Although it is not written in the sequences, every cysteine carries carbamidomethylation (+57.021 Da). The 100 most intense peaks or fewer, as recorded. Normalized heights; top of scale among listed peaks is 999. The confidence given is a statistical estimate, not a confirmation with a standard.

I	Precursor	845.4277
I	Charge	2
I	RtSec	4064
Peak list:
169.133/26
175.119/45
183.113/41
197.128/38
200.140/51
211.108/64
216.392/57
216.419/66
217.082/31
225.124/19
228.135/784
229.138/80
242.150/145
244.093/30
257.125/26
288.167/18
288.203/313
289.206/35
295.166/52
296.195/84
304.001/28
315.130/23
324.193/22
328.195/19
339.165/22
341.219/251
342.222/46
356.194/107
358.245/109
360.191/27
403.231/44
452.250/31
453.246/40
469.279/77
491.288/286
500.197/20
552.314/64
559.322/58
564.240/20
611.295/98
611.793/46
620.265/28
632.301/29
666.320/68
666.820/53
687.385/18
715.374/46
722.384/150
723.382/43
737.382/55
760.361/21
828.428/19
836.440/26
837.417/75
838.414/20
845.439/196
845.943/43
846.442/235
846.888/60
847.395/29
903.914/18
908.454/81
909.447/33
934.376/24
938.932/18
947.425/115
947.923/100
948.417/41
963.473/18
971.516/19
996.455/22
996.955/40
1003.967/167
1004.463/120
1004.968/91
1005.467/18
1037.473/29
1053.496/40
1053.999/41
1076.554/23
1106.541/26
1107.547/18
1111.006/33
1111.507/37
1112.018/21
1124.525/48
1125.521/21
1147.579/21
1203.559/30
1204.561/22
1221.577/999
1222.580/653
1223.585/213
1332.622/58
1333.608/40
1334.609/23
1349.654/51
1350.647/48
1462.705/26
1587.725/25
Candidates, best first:
1. LNIQPSEADYGVDIR (0.99)
Chemical formula: C73H116N20O26 | Share of listed intensity explained: 61% | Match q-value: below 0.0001 | Protein match: UDP-glucose ceramide glucosyltransferase-like 1 (UGGT1, A0AAA9TE87) | Residues: 440-454 | Neutral mass: 1688.841 Da
Assignments:
y(1) 175.119
y(2) 288.203
y(3) 403.231
y(5) 559.322
y(6) 722.384
y(7) 837.417
y(8) 908.454
y(10) 1124.525
y(11) 1221.577
y(11)²⁺ 611.295
b(2) 228.135
b(3) 341.219
b(4) 469.279
y(11)-H2O 1203.559
y(12)-NH3 1332.622
y(12)-H2O²⁺ 666.320
b(2)-NH3 211.108
b(3)-NH3 324.193
b(4)-NH3 452.250
a(2) 200.140
int. SE 217.082
int. IQ 242.150
int. NIQ 356.194
int. NIQP 453.246
int. PSEAD 500.197
b(2) isotope 229.138
y(2) isotope 289.206
b(3) isotope 342.222
y(11)²⁺ isotope 611.793
y(12)-H2O²⁺ isotope 666.820
y(6) isotope 723.382
y(7) isotope 838.414
y(10) isotope 1125.521
y(11)-H2O isotope 1204.561
y(11) isotope 1222.580
y(11) 2nd isotope 1223.585

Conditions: The sample was prepared from Bos taurus. Recorded for this sample: material: hypothalamic arcuate nucleus. Protease: trypsin. Instrument used: Q Exactive HF. Fragmentation used: HCD.